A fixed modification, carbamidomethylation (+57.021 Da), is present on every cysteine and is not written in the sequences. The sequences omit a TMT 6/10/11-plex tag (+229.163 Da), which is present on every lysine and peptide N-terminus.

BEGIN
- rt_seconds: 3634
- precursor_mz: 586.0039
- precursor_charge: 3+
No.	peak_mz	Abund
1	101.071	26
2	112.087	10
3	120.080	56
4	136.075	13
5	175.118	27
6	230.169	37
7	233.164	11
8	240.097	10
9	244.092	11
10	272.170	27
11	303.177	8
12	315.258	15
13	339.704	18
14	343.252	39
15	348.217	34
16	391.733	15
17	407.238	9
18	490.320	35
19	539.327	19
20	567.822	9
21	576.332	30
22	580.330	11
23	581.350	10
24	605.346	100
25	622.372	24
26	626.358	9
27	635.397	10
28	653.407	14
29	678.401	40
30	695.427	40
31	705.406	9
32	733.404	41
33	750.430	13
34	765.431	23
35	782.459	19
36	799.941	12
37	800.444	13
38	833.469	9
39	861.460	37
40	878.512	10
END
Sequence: LFDQQLSPGLRPR (prob. 99%)
Mods: only the fixed ones
Chemical formula: C76[13C]4H131N22[15N]O21
Share of listed intensity explained: 82%
Cleavages seen: 9 of 12
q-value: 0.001
Precursor neutral mass: 1754.990 Da
Order not shown by the fragments: P8-R11
Peak assignments: 175.118: y1 | 272.170: y2 | 695.427: y6 | 348.217: y6²⁺ | 782.459: y7 | 391.733: y7²⁺ | 576.332: y10²⁺ | 343.252: b1 | 490.320: b2 | 605.346: b3 | 733.404: b4 | 861.460: b5 | 581.350: y5-NH3 | 678.401: y6-NH3 | 339.704: y6-NH3²⁺ | 765.431: y7-NH3 | 878.512: y8-NH3 | 567.822: y10-NH3²⁺ | 315.258: a1 | 705.406: a4 | 833.469: a5 | 580.330: prec-NH3³⁺ | 244.092: int(DQ) | 101.071: imm. Q | 112.087: imm. R-NH3 | 120.080: imm. F | 230.169: whole tag

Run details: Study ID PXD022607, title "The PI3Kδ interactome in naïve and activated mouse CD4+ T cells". The analysed material came from Mus musculus. Affinity purification of biotin-tagged PI3K p110δ from primary mouse CD4+ T cells, compared with control purifications from BirA-only mice, identifies the p110δ interactome. Purifications from unstimulated and TCR-stimulated cells were compared, and the interactome of naïve CD4+ T cells was compared with that of IL-2-expanded T cell blasts. Three independent experiments were TMT10plex-labelled and pooled. Recorded for this sample: material: CD4+ T cell blasts; extract: streptavidin affinity purification; mixed: p110δ-AviTag vs control pull-down, unstimulated vs TCR-stimulated. The digesting enzyme was trypsin. These are HCD spectra acquired on Q Exactive Plus.